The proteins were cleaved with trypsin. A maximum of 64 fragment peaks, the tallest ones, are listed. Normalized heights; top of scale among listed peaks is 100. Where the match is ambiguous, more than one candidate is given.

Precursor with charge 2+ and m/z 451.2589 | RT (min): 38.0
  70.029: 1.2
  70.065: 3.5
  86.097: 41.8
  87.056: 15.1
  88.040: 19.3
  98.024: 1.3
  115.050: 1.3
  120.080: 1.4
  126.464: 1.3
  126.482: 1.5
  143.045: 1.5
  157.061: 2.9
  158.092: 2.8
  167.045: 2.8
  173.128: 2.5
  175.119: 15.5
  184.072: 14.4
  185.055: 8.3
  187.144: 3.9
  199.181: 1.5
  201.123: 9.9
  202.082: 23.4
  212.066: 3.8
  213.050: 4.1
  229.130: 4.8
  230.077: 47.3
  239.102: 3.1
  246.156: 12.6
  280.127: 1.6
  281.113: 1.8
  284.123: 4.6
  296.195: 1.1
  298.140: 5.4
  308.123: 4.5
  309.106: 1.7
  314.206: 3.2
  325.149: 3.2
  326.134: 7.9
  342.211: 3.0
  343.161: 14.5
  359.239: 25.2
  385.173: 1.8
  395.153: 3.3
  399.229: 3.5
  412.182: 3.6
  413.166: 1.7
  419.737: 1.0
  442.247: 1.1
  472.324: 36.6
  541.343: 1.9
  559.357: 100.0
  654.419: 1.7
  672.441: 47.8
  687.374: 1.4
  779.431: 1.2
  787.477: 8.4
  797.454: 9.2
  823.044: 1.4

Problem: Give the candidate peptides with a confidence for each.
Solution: NDLSLIAR [99%]

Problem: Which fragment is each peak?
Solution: 559.357 [y5], 672.441 [y6], 230.077 [b2], 86.097 [imm. L/I], 472.324 [y4], 359.239 [y3], 202.082 [a2], 88.040 [imm. D], 175.119 [y1], 87.056 [a1], 343.161 [b3], 246.156 [y2], 201.123 [int. LS], 326.134 [b3-NH3], 229.130 [y2-NH3], 213.050 [b2-NH3], 212.066 [b2-H2O], 412.182 [b4-H2O], 314.206 [int. LSL], 325.149 [b3-H2O], 342.211 [y3-NH3], 158.092 [y1-NH3], 173.128 [int. LS-CO], 541.343 [y5-H2O], 413.166 [b4-NH3], 296.195 [int. LSL-H2O]

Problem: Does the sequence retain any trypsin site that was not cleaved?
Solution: No, none.

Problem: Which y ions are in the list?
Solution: y1, y2, y3, y4, y5 and y6.